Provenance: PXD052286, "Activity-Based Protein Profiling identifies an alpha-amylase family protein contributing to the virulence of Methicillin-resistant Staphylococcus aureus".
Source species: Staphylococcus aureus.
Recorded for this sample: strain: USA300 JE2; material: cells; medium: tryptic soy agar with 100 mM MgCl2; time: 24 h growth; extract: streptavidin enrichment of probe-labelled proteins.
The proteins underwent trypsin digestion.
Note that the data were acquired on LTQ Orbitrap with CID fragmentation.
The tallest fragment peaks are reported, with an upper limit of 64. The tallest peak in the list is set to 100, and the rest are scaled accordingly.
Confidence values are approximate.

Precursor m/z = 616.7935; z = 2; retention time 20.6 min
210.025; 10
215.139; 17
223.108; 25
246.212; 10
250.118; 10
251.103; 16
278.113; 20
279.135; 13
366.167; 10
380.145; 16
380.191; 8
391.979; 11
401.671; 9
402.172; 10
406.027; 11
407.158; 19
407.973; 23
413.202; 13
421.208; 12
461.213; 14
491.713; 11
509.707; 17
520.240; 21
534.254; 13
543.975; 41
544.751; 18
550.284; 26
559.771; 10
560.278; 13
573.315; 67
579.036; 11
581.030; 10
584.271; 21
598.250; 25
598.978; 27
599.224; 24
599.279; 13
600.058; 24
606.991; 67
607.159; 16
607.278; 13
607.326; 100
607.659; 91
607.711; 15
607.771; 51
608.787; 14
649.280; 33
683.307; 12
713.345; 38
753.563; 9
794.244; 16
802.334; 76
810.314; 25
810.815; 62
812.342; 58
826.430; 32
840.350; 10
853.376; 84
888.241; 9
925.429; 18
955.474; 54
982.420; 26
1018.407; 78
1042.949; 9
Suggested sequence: NYELYSTGGTK
Confidence: 0.99
Not ruled out: none found
Modified residues: none; Calculated mass: 1231.5721 Da; Precursor mass error: +0.3 ppm; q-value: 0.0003; Taxon: Staphylococcus aureus; Measured neutral mass: 1231.572 Da
Matched peaks: y6 = 550.284; y7 +Y = 713.345; y8 +L = 826.430; y9 +E = 955.474; y10++ +Y = 559.771; b2 +NY = 278.113; b3 +E = 407.158; b4 +L = 520.240; b5 +Y = 683.307; b7-H2O = 853.376; a2 = 250.118; y10++ iso1 = 560.278